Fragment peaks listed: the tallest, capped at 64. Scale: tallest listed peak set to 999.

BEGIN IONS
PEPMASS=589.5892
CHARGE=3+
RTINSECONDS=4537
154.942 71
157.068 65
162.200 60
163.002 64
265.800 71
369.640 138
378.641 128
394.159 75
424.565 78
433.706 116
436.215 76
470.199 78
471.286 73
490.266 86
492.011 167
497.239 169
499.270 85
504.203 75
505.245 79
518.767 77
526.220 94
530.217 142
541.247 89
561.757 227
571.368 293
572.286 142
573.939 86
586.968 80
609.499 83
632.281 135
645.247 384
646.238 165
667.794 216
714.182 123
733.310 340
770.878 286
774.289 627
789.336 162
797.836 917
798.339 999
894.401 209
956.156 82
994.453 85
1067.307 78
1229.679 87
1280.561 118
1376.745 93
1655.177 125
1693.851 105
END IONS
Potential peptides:
#1 TAEMAKDFVEDDTTHG [99%]
PTMs: none | Theoretical neutral mass: 1765.7465 Da | Mass error: -0.4 ppm | Matched intensity: 57% | Backbone bonds with an ion: 8 of 15 | Protein: Structural maintenance of chromosomes protein 3 (SMC3, Q9UQE7) | Position in protein: 1202-1217
Ion assignments: y7-18(2+) at 378.64, int KDFV at 490.27, b9(2+) at 497.24, b5 at 504.20, y5 at 530.22, b10(2+) at 561.76, y11(2+) at 632.28, y6 at 645.25, y12(2+) at 667.79, y13(2+) at 733.31, y7 at 774.29, y14-17(2+) at 789.34, y14(2+) at 797.84, y14(2+) isotope at 798.34, b8 at 894.40

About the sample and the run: Species of origin: Homo sapiens. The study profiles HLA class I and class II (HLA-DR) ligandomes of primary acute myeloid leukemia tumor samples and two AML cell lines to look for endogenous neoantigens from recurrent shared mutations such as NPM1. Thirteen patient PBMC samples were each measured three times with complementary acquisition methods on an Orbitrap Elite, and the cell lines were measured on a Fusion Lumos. Sample details: material: peripheral blood mononuclear cells; clinical group: acute myeloid leukemia; extract: HLA-bound peptides (immunoprecipitation). Take into account that no protease digestion was applied to these peptides. Fragmentation | CID.